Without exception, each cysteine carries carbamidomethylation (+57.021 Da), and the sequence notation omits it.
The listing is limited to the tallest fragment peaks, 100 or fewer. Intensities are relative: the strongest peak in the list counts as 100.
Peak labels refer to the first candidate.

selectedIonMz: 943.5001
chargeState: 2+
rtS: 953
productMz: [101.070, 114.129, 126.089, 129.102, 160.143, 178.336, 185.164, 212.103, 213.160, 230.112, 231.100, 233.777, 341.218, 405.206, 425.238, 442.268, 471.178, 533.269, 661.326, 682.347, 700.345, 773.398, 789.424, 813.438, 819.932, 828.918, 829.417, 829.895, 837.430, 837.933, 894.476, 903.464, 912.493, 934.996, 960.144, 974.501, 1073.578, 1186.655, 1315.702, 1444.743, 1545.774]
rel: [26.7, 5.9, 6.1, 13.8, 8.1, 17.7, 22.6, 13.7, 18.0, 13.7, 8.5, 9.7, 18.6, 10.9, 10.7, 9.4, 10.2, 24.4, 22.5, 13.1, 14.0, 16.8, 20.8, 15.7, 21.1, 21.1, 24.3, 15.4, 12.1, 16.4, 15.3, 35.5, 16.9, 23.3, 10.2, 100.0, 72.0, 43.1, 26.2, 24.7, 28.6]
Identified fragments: 405.206 [y3]; 533.269 [y4]; 661.326 [y5]; 789.424 [y6]; 903.464 [y7]; 974.501 [y8]; 1073.578 [y9]; 1186.655 [y10]; 1315.702 [y11]; 1444.743 [y12]; 1545.774 [y13]; 773.398 [y13^2+]; 837.430 [y14^2+]; 213.160 [b2]; 341.218 [b3]; 442.268 [b4]; 700.345 [b6]; 813.438 [b7]; 912.493 [b8]; 231.100 [y2-H2O]; 828.918 [y14-NH3^2+]; 425.238 [b4-NH3]; 682.347 [b6-H2O]; 185.164 [a2]; 934.996 [precursor-NH3^2+]; 212.103 [internal QT-H2O]; 230.112 [internal QT]; 101.070 [immonium Q]; 829.417 [y14-NH3^2+ iso1]; 837.933 [y14^2+ iso1]
Best hit: VLQTEELVANKQQRET
Chance of being right: 99%
Chemical formula: C79H136N24O29; Monoisotopic mass: 1884.9905 Da; Backbone bonds with an ion: 12 of 15; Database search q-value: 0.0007; From protein: Semenogelin-1 (SEMG1, P04279); Position in protein: 195-210; Taxon: Homo sapiens; Specificity: one end was not made by the enzyme; Stretches of unproven order: V1-L2, R14-T16

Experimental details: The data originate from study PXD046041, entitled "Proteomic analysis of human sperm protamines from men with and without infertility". Biological source: Homo sapiens. The sample: material: sperm; extract: acid-extracted protamines, gel bands of protamine 1 and 2. The peptides result from digestion with chymotrypsin. MS used: Orbitrap Fusion Lumos.